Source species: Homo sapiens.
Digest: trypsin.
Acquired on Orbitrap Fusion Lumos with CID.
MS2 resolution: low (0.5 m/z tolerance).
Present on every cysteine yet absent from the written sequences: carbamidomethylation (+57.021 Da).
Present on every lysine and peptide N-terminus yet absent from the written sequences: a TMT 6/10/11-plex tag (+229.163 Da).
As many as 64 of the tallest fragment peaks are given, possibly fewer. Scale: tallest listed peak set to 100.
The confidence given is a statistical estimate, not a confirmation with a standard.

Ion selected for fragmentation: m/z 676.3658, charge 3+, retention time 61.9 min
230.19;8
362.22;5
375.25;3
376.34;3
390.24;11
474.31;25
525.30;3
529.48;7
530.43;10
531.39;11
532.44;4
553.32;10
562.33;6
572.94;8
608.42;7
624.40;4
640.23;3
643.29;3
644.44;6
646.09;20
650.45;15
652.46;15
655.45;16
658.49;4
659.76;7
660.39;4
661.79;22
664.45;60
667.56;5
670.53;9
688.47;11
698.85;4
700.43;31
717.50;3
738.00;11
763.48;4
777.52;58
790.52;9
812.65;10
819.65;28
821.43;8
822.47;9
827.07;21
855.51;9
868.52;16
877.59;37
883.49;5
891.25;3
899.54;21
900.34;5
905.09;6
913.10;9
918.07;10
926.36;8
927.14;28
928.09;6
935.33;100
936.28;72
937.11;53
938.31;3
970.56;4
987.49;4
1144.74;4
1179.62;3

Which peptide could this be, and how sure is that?
CYVCASKPEVTVR (almost certain, 99%)

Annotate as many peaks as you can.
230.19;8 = ?
362.22;5 = a1
375.25;3 = y3
376.34;3 = ?
390.24;11 = b1
474.31;25 = y4
525.30;3 = a2
529.48;7 = y7²⁺
530.43;10 = ?
531.39;11 = ?
532.44;4 = ?
553.32;10 = b2
562.33;6 = ?
572.94;8 = y8²⁺
608.42;7 = y9²⁺
624.40;4 = a3
640.23;3 = ?
643.29;3 = ?
644.44;6 = ?
646.09;20 = ?
650.45;15 = ?
652.46;15 = b3
655.45;16 = b7-H2O²⁺
658.49;4 = ?
659.76;7 = ?
660.39;4 = ?
661.79;22 = ?
664.45;60 = b7²⁺
667.56;5 = ?
670.53;9 = parent-H2O³⁺
688.47;11 = y10²⁺
698.85;4 = ?
700.43;31 = y6
717.50;3 = ?
738.00;11 = y11²⁺
763.48;4 = ?
777.52;58 = b9²⁺
790.52;9 = ?
812.65;10 = ?
819.65;28 = y12²⁺
821.43;8 = ?
822.47;9 = ?
827.07;21 = b10²⁺
855.51;9 = ?
868.52;16 = b11-H2O²⁺
877.59;37 = b11²⁺
883.49;5 = b5
891.25;3 = ?
899.54;21 = ?
900.34;5 = ?
905.09;6 = ?
913.10;9 = ?
918.07;10 = b12-H2O²⁺
926.36;8 = ?
927.14;28 = b12²⁺
928.09;6 = ?
935.33;100 = ?
936.28;72 = ?
937.11;53 = ?
938.31;3 = ?
970.56;4 = b6
987.49;4 = ?
1144.74;4 = y8
1179.62;3 = ?

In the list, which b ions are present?
b1, b2, b3, b5, b6, b7, b9, b10, b11 and b12.

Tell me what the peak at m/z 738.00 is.
The signal at m/z 738.00 is annotated y11²⁺: the last 11 residues (VCASKPEVTVR), charge 2+.

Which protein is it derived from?
SUMO-activating enzyme subunit 2 (UBA2, Q9UBT2), residues 441 to 453.

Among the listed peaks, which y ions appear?
y3, y4, y6, y7, y8, y9, y10, y11 and y12.